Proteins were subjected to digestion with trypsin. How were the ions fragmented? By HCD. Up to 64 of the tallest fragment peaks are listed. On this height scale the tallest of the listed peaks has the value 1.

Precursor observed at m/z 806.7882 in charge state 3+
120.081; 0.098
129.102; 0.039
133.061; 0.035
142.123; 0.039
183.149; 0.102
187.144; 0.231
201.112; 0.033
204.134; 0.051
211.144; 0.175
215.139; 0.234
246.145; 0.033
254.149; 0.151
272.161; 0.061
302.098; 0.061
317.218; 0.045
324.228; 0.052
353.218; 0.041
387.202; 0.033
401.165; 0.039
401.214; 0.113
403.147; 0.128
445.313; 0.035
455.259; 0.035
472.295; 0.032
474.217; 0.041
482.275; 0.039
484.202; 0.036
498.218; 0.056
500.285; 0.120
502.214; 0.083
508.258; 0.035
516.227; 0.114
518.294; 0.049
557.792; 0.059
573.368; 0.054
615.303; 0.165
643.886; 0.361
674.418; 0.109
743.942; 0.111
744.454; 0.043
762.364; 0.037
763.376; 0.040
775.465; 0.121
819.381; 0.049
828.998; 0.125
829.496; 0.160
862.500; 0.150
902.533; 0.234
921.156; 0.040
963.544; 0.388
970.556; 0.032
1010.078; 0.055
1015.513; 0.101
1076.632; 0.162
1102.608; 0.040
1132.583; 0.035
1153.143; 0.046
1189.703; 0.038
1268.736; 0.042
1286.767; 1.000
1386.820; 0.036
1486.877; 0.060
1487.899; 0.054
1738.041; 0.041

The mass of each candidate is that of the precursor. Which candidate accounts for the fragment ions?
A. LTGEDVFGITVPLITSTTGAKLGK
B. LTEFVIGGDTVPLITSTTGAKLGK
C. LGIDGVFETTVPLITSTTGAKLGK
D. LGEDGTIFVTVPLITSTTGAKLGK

A, i.e. LTGEDVFGITVPLITSTTGAKLGK. The matched b and y ions number 26 for A, 19 for B, 17 for C and 17 for D.

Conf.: firm, 99%
Labelled peaks:
mz,ion
204.134,y2
317.218,y3
445.313,y4
573.368,y6
674.418,y7
775.465,y8
862.500,y9
963.544,y10
482.275,y10++
1076.632,y11
1189.703,y12
1286.767,y13
643.886,y13++
1486.877,y15
743.942,y15++
828.998,y17++
902.533,y18++
1102.608,y22++
1153.143,y23++
215.139,b2
272.161,b3
516.227,b5
615.303,b6
762.364,b7
819.381,b8
1132.583,b11
129.102,y1-H2O
254.149,b3-H2O
498.218,b5-H2O
1015.513,b10-H2O
187.144,a2
183.149,internal-PL-CO
211.144,internal-PL
302.098,internal-GED
324.228,internal-PLI
401.165,internal-GEDV
403.147,internal-TGED
120.081,Imm-F
829.496,y17++ M+1